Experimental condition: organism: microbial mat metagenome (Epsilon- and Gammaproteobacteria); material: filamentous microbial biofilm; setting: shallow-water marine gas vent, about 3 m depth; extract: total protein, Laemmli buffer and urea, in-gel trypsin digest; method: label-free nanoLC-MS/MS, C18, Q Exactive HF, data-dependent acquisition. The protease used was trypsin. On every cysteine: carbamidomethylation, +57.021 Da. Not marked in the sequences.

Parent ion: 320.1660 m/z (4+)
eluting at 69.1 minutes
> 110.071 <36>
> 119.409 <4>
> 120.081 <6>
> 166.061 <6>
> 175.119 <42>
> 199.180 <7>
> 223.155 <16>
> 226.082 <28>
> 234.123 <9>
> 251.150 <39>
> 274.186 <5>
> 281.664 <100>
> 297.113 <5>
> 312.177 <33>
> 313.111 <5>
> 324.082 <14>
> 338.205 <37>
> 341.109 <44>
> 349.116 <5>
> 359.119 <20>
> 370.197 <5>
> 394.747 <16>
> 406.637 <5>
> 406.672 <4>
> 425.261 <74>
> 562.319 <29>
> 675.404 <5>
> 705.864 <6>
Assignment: ENDMLLHLHR (very high, 99%)
Mods: none | Bond coverage: 7 of 9 | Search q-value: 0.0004
Ion assignments: 110.07 (immonium H); 175.12 (y1); 223.16 (int(LH-28)); 226.08 (b2-18); 251.15 (int(LH)); 281.66 (y4^2); 312.18 (y2); 338.21 (y5^2); 341.11 (b3-18); 359.12 (b3); 394.75 (y6^2); 425.26 (y3); 562.32 (y4); 675.40 (y5)